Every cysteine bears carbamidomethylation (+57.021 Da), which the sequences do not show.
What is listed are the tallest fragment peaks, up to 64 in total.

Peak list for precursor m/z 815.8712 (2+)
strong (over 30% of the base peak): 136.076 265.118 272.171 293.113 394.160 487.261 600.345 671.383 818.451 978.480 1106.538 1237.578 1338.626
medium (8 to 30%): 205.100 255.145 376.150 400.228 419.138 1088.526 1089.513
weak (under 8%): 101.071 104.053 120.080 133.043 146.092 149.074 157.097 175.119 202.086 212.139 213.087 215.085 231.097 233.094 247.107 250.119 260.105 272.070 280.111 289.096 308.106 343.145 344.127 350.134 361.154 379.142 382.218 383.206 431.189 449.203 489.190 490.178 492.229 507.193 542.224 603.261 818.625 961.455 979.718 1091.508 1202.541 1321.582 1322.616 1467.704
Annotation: 978.480 y8+, 1106.538 y9+, 818.451 y7+, 293.113 b2+, 671.383 y6+, 487.261 y4+, 136.076 imm Y, 394.160 b3+, 265.118 a2+, 1338.626 y11+, 600.345 y5+, 272.171 y2+, 1237.578 y10+, 376.150 b3-H2O+, 1089.513 y9-NH3+, 255.145 y2-NH3+, 1088.526 y9-H2O+, 400.228 y3+, 205.100 int(TM-CO), 260.105 int(MQ), 379.142 int(CFA), 361.154 int(TMQ), 233.094 int(TM), 175.119 y1+, 507.193 b4-H2O+, 101.071 imm Q, 104.053 imm M, 308.106 int(CF), 213.087 int(ET-H2O), 289.096 int(QC), 231.097 int(ET), 961.455 y8-NH3+, 383.206 y3-NH3+, 382.218 y3-H2O+, 120.080 imm F, 280.111 int(CF-CO), 133.043 imm C(cam), 343.145 int(TMQ-H2O), 492.229 int(CFAL), 215.085 int(TM-H2O)
Possible identities: {"YETMQCFALSQPR": "very high, 99%"}
Modified residues: only the fixed ones
Precursor mass error: -0.1 ppm
Backbone bonds with an ion: 11 of 12
Precursor neutral mass: 1629.728 Da
Stretches of unproven order: Y1-E2

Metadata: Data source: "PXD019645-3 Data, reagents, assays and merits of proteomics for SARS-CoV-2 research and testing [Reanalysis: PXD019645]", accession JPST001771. Conditions of this sample: material: cells. The proteins underwent trypsin digestion. Measurements were performed with Orbitrap Fusion Lumos as the instrument.